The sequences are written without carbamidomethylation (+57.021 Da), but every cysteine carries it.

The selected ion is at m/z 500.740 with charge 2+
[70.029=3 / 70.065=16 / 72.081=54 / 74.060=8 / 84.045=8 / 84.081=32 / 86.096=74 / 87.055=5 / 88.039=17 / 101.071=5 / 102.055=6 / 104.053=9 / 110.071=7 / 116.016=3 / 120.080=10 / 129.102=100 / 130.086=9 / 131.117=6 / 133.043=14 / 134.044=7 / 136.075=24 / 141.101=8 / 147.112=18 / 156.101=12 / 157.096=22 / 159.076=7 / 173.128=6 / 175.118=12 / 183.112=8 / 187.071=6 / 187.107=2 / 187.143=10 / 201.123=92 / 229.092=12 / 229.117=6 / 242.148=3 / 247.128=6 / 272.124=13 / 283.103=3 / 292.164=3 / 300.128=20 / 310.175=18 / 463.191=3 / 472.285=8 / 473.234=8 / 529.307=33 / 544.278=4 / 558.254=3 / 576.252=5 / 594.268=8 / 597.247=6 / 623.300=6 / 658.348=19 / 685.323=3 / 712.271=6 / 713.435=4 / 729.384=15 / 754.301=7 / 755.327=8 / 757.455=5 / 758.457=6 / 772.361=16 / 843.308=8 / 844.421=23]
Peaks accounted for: 84.081 (immonium K-NH3), 86.096 (immonium L/I), 87.055 (immonium N), 88.039 (a1), 129.102 (y1-H2O), 130.086 (y1-NH3), 136.075 (immonium Y), 147.112 (y1), 201.123 (a2), 229.117 (b2), 292.164 (y2-H2O), 300.128 (NNA internal), 310.175 (y2), 463.191 (NNAY internal), 473.234 (y3), 544.278 (y4), 755.327 (y6-NH3), 772.361 (y6)
Top candidate: DINNAYYK [secure]
Modified residues: none | Cleavages seen: 5 of 7 | Species: Mytilus edulis | Measured neutral mass: 999.465 Da | Stretches of unproven order: D1-I2

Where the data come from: In terms of species, the sample is from Mytilus edulis. Sample conditions: material: digestive gland mitochondria; extract: phosphoprotein enrichment; treatment: hypoxia-reoxygenation (10 min anoxia, 15 min reoxygenation). The digestion used trypsin. Measured on Q Exactive.